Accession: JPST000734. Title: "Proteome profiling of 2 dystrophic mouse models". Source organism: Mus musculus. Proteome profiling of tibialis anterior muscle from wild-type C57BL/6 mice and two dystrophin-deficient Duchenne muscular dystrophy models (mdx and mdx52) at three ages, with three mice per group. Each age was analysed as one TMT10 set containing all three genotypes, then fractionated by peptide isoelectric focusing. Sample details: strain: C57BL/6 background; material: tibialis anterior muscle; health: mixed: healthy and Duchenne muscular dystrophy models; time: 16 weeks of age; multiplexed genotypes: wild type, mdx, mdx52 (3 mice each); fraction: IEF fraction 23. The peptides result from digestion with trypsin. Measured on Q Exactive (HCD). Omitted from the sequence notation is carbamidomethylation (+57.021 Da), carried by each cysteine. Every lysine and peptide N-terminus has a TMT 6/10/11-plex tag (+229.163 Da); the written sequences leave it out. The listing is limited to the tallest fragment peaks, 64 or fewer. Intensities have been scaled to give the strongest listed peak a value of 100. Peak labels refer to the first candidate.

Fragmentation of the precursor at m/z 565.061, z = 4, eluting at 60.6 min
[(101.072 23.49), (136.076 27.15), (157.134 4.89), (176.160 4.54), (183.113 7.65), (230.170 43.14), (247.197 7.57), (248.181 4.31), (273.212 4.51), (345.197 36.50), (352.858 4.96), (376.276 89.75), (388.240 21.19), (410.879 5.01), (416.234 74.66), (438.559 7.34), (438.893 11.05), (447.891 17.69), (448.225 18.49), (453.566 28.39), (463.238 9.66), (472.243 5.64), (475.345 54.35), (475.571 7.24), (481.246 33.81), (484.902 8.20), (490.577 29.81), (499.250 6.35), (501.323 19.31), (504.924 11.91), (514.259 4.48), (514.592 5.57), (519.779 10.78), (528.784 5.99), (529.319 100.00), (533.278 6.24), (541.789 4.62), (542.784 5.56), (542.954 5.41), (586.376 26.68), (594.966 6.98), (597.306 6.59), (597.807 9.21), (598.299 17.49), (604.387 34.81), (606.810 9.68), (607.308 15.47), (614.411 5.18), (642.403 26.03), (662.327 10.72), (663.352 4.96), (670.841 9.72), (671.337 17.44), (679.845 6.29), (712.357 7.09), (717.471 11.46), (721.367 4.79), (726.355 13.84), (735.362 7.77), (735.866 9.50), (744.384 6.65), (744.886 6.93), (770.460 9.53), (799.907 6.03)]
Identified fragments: {"101.07": "Q immonium", "136.08": "Y immonium", "230.17": "whole tag", "345.20": "b1+", "376.28": "y1+", "388.24": "a2+", "416.23": "b2+", "475.35": "y2+", "501.32": "a3+", "529.32": "b3+", "586.38": "y3-H2O+", "597.31": "y8-H2O++", "597.81": "y8-H2O++ isotope", "604.39": "y3+", "614.41": "a4+", "642.40": "b4+", "717.47": "y4+", "735.87": "y10-NH3++", "744.38": "y10++", "744.89": "y10++ isotope", "770.46": "b5+", "799.91": "y11-NH3++"}
Assignment: DALLQYLEQQALEVK and a calcium ion in place of two protons (+37.947 Da), position not fixed by the fragments
Reliability: 0.90
Other candidates: n/a
Taxon: Mus musculus
Neutral mass: 2256.215 Da